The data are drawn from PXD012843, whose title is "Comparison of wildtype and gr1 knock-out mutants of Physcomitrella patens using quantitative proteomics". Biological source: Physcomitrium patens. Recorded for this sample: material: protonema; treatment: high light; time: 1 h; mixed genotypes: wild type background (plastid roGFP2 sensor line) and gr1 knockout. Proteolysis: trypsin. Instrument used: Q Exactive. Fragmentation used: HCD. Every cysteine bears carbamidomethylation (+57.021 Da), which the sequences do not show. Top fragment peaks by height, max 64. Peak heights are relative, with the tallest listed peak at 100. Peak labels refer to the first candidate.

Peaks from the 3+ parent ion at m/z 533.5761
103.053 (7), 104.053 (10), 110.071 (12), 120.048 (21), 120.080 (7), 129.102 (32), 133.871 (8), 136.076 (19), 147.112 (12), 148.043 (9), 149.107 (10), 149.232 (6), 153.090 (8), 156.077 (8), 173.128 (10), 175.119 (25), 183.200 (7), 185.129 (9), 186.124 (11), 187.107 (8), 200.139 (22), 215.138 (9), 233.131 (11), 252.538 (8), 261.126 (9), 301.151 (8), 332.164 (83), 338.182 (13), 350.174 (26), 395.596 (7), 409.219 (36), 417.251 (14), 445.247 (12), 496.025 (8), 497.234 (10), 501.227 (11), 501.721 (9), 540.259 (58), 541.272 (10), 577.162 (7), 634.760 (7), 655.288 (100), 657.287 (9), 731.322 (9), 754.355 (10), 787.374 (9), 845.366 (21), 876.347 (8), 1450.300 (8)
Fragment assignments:
655.288  y5+
540.259  y4+
409.219  y3+
129.102  a2+
175.119  y1+
845.366  b8+
136.076  immonium Y
338.182  y2+
186.124  internal GK
104.053  immonium M
754.355  y6+
497.234  b5-H2O+
731.322  b7+
301.151  internal GKD
Call: VGKDDTDNVDMAYR
Conf.: 99%
Precursor mass error: +1.4 ppm
Intensity explained: 46%
Bond coverage: 7 of 13
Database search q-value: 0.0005
Protein match: Alanine--tRNA ligase (LOC112278428, A0A2K1IB12)
Protein positions: 308-321
Protein's organism: Physcomitrium patens
Observed mass: 1597.706 Da